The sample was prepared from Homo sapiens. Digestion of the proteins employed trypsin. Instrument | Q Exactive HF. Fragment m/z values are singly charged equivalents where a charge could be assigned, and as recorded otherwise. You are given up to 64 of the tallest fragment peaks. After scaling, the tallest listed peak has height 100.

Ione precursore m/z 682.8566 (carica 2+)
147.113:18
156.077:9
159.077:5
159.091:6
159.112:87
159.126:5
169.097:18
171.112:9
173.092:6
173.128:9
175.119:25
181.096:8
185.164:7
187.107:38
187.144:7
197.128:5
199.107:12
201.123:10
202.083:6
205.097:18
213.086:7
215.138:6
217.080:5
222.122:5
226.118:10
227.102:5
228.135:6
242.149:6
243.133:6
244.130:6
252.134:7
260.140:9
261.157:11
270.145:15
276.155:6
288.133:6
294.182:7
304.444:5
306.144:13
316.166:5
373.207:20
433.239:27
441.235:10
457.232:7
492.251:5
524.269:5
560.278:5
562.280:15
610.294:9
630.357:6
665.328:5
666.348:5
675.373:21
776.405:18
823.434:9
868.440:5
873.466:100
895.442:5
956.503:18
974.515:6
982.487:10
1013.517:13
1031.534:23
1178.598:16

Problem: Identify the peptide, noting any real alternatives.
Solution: SVFGTPTLETANK
Confidence: very high, 99%
Could also be: none

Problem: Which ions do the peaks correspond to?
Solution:
y(1) 147.11
y(2) 261.16
y(4) 433.24
y(5) 562.28
y(6) 675.37
y(7) 776.41
y(8) 873.47
y(9) 974.52
y(10) 1031.53
y(11) 1178.60
b(2) 187.11
b(5) 492.25
y(2)-17 244.13
y(9)-18 956.50
y(10)-18 1013.52
b(2)-18 169.10
b(3)-18 316.17
a(2) 159.11
internal GT 159.08
internal TP-28 171.11
internal TA 173.09
internal TP-18 181.10
internal TL-28 187.14
internal TL-18 197.13
internal TP 199.11
internal FG 205.10
internal TL 215.14
internal LE 243.13
internal FGT-18 288.13
internal FGT 306.14
internal PTLE 441.24

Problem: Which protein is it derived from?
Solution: E3 SUMO-protein ligase RanBP2 (RANBP2, P49792), residues 1140 to 1152.

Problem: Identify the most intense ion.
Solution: At m/z 873.466 the ion is y(8), which denotes the last 8 residues (PTLETANK), charge 1+.

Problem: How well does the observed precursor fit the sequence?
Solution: m/z (calc) = 682.8564; error = +0.2 ppm.

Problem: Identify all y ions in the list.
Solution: y1, y2, y4, y5, y6, y7, y8, y9, y10 and y11.